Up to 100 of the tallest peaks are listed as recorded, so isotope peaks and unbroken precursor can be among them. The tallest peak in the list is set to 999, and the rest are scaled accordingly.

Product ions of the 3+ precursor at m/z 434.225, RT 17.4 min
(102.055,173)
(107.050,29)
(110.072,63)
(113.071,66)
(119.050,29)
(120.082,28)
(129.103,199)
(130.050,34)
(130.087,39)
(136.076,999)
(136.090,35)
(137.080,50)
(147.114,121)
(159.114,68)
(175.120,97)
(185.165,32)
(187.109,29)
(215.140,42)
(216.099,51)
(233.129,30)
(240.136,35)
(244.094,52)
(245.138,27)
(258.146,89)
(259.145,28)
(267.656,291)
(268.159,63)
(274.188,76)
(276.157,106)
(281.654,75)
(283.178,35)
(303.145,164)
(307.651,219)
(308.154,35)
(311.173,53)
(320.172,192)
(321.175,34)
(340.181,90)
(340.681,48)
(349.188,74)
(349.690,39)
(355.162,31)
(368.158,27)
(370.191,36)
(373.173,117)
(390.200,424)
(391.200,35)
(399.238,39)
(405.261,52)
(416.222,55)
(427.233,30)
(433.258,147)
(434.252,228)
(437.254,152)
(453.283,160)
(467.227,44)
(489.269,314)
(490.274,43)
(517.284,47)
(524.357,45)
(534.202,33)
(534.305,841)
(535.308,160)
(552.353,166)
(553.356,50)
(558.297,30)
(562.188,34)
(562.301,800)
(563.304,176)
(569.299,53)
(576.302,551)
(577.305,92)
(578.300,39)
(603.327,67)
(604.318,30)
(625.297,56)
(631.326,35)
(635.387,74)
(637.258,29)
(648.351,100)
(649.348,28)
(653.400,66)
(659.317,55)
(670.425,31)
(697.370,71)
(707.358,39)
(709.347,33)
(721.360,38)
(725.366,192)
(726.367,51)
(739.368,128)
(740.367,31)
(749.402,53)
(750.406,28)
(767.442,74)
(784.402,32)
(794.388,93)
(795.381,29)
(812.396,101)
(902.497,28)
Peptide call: YRLEYSVNEK
Certainty: confident, 99%
Elemental formula: C58H89N15O19 | Monoisotopic mass: 1299.6459 Da | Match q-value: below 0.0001 | Protein match: Indolepyruvate oxidoreductase subunit IorA (DVU_1951, Q72AP1) | Location: 58-67 | Protein's organism: Nitratidesulfovibrio vulgaris
Fragment assignments: 102.055 [immonium E], 129.103 [y1-H2O+], 130.087 [y1-NH3+], 136.076 [immonium Y], 137.080 [immonium Y isotope], 147.114 [y1+], 159.114 [internal SV-CO], 187.109 [internal SV], 216.099 [internal NE-CO], 244.094 [internal NE], 245.138 [y4++], 258.146 [y2-H2O+], 276.157 [y2+], 281.654 [b4++], 303.145 [b2-NH3+], 320.172 [b2+], 321.175 [b2+ isotope], 373.173 [y3-NH3+], 390.200 [y3+], 391.200 [y3+ isotope], 399.238 [internal RLE], 405.261 [a3+], 489.269 [y4+], 490.274 [y4+ isotope], 534.305 [a4+], 535.308 [a4+ isotope], 558.297 [y5-H2O+], 562.301 [b4+], 563.304 [b4+ isotope], 569.299 [y9++], 576.302 [y5+], 577.305 [y5+ isotope], 697.370 [a5+], 707.358 [b5-H2O+], 721.360 [y6-H2O+], 725.366 [b5+], 726.367 [b5+ isotope], 739.368 [y6+], 740.367 [y6+ isotope], 784.402 [a6+], 794.388 [b6-H2O+], 812.396 [b6+]

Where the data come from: Species listed for the study: Nitratidesulfovibrio vulgaris str. Hildenborough and Methanococcus maripaludis S2. Sample details: material: whole cells; medium: CCMA medium, anaerobic, 37 °C; time: stationary phase. Proteolytic enzyme: trypsin. Peptides were fragmented with HCD and the spectra were recorded on Orbitrap Exploris 480.